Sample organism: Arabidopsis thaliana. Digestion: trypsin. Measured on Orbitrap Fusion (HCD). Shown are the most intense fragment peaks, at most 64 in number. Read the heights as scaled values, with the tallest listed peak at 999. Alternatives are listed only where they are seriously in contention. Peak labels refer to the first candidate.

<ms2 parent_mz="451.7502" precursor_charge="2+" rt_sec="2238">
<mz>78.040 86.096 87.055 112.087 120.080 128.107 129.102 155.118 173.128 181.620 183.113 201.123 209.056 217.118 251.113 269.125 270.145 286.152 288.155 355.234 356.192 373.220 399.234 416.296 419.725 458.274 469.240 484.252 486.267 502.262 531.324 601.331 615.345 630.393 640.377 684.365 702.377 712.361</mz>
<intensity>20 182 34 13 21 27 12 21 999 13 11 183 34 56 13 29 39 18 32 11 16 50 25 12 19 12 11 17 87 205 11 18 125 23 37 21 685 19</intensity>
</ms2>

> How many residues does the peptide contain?
It contains 8 residues.

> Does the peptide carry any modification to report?
Modifications to report: none.

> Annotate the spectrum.
86.096,immonium L/I
112.087,immonium R-NH3
173.128,a2
183.113,b2-H2O
201.123,b2
217.118,y2
270.145,b3-H2O
286.152,int(ER)
288.155,b3
356.192,y3-NH3
373.220,y3
399.234,y7-H2O^2+
484.252,y4-H2O
486.267,int(SIER)
502.262,y4
615.345,y5
684.365,y6-H2O
702.377,y6

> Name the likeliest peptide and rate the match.
SLSIERPT - 0.99